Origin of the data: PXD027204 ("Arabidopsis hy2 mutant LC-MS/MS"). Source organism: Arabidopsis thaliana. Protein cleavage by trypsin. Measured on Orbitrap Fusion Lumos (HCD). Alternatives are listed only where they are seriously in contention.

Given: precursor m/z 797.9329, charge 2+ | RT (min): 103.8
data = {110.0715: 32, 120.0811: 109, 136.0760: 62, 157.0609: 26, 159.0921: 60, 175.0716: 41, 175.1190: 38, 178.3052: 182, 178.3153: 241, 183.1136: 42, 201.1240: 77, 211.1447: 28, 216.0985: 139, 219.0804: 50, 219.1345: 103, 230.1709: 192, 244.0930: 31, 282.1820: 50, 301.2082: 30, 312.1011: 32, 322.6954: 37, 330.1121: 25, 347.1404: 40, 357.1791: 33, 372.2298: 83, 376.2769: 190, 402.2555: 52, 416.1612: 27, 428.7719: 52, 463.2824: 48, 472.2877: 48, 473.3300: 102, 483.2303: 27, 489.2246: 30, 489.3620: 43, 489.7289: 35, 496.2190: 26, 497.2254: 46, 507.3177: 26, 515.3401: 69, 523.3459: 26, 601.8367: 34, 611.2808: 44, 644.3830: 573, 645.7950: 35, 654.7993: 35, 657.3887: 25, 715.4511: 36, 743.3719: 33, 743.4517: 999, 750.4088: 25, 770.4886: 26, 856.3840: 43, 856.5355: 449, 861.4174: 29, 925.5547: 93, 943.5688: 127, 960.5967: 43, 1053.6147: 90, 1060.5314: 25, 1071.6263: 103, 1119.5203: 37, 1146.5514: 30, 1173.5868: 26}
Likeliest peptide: (tmt)-ATLEVISQMSSSL
Match confidence: 99%
Modified residues: a TMT 6/10/11-plex tag on the N-terminus | Calculated monoisotopic mass: 1593.8487 Da | Precursor error: +1.6 ppm | Share of listed intensity explained: 58% | Cleavages seen: 9 of 12 | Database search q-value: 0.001 | Order not fixed by the main ion series: M9-S11, S12-L13
Fragment assignments: y2+ at 219.1345 | b1+ at 301.2082 | b2+ at 402.2555 | b3+ at 515.3401 | b4+ at 644.3830 | b5+ at 743.4517 | b6+ at 856.5355 | b7+ at 943.5688 | b8+ at 1071.6263 | y2-H2O+ at 201.1240 | b7-H2O+ at 925.5547 | b8-H2O+ at 1053.6147 | SS-H2O internal at 157.0609 | SS internal at 175.0716 | SQ internal at 216.0985 | MS internal at 219.0804 | SQM internal at 347.1404 | cleaved tag at 230.1709